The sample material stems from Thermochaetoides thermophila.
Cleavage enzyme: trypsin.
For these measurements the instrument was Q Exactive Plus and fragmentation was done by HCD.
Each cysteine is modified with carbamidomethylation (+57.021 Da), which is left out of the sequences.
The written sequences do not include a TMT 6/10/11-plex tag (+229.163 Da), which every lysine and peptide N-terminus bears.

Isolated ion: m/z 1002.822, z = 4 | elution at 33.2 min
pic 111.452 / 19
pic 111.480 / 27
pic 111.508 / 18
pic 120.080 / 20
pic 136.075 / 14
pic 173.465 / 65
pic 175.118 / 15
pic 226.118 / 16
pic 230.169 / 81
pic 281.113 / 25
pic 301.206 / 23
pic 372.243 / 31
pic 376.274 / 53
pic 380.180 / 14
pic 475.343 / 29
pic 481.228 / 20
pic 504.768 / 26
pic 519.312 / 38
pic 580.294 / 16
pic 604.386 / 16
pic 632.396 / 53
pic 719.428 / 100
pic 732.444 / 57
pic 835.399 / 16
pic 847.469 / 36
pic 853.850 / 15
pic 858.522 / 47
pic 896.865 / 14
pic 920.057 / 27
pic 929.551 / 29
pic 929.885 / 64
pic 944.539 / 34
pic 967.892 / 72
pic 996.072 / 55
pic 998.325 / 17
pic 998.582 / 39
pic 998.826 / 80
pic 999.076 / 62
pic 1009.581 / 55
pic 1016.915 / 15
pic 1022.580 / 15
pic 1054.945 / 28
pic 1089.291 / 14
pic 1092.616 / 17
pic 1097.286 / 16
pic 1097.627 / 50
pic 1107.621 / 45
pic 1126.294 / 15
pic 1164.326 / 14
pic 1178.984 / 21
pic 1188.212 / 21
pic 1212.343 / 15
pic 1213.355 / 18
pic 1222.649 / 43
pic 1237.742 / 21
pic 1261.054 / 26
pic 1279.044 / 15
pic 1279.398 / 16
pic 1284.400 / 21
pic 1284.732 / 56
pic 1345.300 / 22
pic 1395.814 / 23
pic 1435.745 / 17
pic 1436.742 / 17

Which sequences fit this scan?
AAFLSPQFQTDVVKPLKLDDFIDQEVK [very strong, 99%]

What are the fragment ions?
- 120.080: Imm-F
- 226.118: PQ internal
- 230.169: tag ion
- 301.206: b1
- 372.243: b2
- 376.274: y1
- 475.343: y2
- 519.312: b3
- 604.386: y3
- 632.396: b4
- 719.428: b5
- 732.444: y4
- 847.469: y5
- 858.522: y16^3
- 896.865: y17^3
- 929.551: b19^3
- 929.885: b19^3 M+1
- 944.539: b7
- 967.892: b20^3
- 996.072: b14^2
- 998.325: precursor-H2O^4
- 998.582: precursor-H2O^4 M+1
- 998.826: precursor-H2O^4 M+2
- 999.076: precursor-H2O^4 M+3
- 1009.581: y13^2
- 1016.915: b21^3
- 1092.616: b16-NH3^2
- 1097.286: y22^3
- 1097.627: y22^3 M+1
- 1107.621: y7
- 1126.294: y23^3
- 1188.212: y14^2
- 1222.649: y8
- 1237.742: y15^2
- 1435.745: b11
- 1436.742: b11 M+1